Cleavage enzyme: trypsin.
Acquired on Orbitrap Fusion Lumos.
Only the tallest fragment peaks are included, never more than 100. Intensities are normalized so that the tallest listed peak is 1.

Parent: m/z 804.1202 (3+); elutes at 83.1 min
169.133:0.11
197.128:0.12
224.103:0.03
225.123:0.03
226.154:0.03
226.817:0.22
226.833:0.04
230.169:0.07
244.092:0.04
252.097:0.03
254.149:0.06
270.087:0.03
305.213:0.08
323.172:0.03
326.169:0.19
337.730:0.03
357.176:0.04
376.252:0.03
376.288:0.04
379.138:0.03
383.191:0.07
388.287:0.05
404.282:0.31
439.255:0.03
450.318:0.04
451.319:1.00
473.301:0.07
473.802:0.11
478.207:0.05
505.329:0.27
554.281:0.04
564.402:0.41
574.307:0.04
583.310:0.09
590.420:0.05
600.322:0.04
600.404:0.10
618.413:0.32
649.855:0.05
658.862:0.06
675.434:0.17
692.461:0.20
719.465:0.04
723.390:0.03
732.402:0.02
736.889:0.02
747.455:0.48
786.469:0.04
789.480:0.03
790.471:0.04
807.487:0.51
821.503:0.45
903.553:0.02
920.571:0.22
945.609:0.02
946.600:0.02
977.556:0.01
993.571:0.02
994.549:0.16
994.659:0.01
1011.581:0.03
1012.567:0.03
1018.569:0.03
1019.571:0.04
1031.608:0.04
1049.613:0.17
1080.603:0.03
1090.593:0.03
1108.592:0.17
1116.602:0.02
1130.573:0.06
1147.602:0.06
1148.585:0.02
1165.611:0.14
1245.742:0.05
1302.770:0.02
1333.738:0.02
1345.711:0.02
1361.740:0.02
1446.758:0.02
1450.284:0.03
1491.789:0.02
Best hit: (tmtpro)-VTIEGW(kyn)NGPVEIDQIK(tmtpro)
Probability correct: 0.90
Also possible: none
Chemical formula: C96[13C]14H178N22[15N]4O33 | Calculated mass: 2409.3401 Da | Precursor error: -0.5 ppm | Matched intensity: 72% | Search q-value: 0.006 | Neutral mass: 2409.339 Da | Order not fixed by the main ion series: G5-W6, P9-V10
Matched peaks:
  169.13 internal-PV-28
  197.13 internal-PV
  244.09 internal-DQ
  254.15 internal-GPV
  305.21 cleaved tag
  326.17 internal-PVE
  357.18 internal-IDQ
  376.29 a1
  383.19 internal-GPVE
  404.28 b1
  439.26 internal-PVEI
  451.32 y1
  505.33 b2
  554.28 internal-PVEID
  564.40 y2
  590.42 a3
  600.40 b3-18
  618.41 b3
  675.43 y3-17
  692.46 y3
  719.47 a4
  747.46 b4
  786.47 b5-18
  789.48 y4-18
  807.49 y4
  903.55 y5-17
  920.57 y5
  994.55 b6
  1031.61 y6-18
  1049.61 y6
  1080.60 a7
  1108.59 b7
  1147.60 b8-18
  1148.59 b8-17
  1165.61 b8
  1245.74 y8
  1333.74 a10
  1361.74 b10